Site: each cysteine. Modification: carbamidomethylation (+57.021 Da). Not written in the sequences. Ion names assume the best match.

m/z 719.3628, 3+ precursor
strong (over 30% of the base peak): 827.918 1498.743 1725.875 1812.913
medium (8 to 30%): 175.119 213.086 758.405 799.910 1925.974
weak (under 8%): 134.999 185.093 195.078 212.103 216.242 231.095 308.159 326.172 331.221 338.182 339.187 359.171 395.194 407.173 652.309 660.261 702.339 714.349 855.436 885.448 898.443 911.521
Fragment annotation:
ion	m/z
y1	175.119
b2-18	213.086
b2	231.095
b3-18	326.172
y2	331.221
b14(2+)	714.349
y15(2+)	827.918
y8	885.448
y17-17(2+)	898.443
y13	1498.743
y16	1725.875
y17	1812.913
y18	1925.974
Candidate: ETLSAGVAYLHEGVEPGDRR
Est. probability: 90%
Modified residues: none
Calculated mass: 2155.0658 Da
Matched intensity: 74%
Protein: U5 small nuclear ribonucleoprotein 200 kDa helicase (LOC113505650, A0A7E5WTU0)
Protein positions: 1614-1633
Residues whose order the peaks leave open: E1-T2, G6-V7, A8-E12, G13-V14, E15-D18

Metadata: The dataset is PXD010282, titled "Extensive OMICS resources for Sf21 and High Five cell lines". The study's record names Spodoptera frugiperda and Trichoplusia ni. Experimental condition: strain: High Five; material: cells; extract: tryptic peptides, high pH reversed-phase prefractionated; method: MaxQuant Andromeda peak list, HCD FTMS. Digestion enzyme: trypsin. Charge deconvolution was applied to those fragments whose charge was readable.